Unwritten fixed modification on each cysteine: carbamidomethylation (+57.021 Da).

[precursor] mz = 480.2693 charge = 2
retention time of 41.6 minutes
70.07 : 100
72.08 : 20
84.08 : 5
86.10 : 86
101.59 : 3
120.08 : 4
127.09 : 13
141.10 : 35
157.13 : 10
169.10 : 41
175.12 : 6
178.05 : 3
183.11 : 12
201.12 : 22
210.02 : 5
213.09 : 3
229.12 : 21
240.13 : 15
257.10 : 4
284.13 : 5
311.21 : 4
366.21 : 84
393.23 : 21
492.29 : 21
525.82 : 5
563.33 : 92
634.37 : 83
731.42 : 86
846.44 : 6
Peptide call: IDPAAVFAR [very strong]
Modifications: none; Molecular formula: C44H70N12O12; Error: +0.4 ppm; Intensity explained: 92%; Backbone bonds with an ion: 7 of 8; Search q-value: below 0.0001; Protein match: Dihydrolipoamide dehydrogenase (RAM_10650, A0A9R0U7K6); Taxon: Amycolatopsis mediterranei; Measured neutral mass: 958.524 Da; Residues the ladder does not order: F7-A8
Peak annotations: imm(P) 70.07, imm(V) 72.08, imm(L/I) 86.10, imm(F) 120.08, internal PA-CO 141.10, internal PA 169.10, y1 175.12, a2 201.12, internal DP 213.09, b2 229.12, internal PAA 240.13, y7^2 366.21, y3 393.23, y4 492.29, y5 563.33, y6 634.37, y7 731.42, y8 846.44

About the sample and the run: Organism(s): Amycolatopsis mediterranei S699. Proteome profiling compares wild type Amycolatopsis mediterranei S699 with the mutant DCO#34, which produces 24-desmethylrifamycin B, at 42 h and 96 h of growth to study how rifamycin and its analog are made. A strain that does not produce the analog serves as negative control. Recorded for this sample: material: cells. The digestion used trypsin. What were the spectra measured on? Q Exactive.